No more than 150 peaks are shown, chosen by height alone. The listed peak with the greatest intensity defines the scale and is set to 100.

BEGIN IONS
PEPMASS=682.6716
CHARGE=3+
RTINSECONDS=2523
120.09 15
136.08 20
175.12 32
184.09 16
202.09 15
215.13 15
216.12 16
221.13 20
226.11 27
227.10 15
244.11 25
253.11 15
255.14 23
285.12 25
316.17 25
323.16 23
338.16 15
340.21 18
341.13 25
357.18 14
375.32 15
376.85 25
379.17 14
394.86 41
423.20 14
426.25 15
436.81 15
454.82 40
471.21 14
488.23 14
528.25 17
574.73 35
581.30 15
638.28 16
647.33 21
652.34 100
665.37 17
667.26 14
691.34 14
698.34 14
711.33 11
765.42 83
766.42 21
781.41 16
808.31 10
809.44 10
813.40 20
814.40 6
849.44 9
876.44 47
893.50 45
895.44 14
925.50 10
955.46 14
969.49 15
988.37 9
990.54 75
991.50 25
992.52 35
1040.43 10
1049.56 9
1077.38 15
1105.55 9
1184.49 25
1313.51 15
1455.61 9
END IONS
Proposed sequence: NENNKGNAVDPQLSNIYR - 90%
Modified residues: none
Molecular formula: C85H136N28O31
Calculated monoisotopic mass: 2044.9926 Da
Explained intensity: 27%
Protein match: Predicted transcriptional regulators (Cgl0685, Q8NSI7)
Location: 52-69
Residues the ladder does not order: N1-V9, S14-Y17
Peaks accounted for:
  136.08 Y immonium
  175.12 y(1)
  652.34 y(5)
  765.42 y(6)
  766.42 y(6) 13C
  893.50 y(7)
  990.54 y(8)
  1105.55 y(9)

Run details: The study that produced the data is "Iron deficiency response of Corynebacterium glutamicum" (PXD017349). The sample is from Corynebacterium glutamicum ATCC 13032. Recorded for this sample: strain: ATCC 13032; genotype: wild type; material: cells; medium: glucose minimal medium; time: late exponential phase; treatment: regular iron; dose: 36 µM iron. Proteolysis: trypsin. Run on TripleTOF 6600.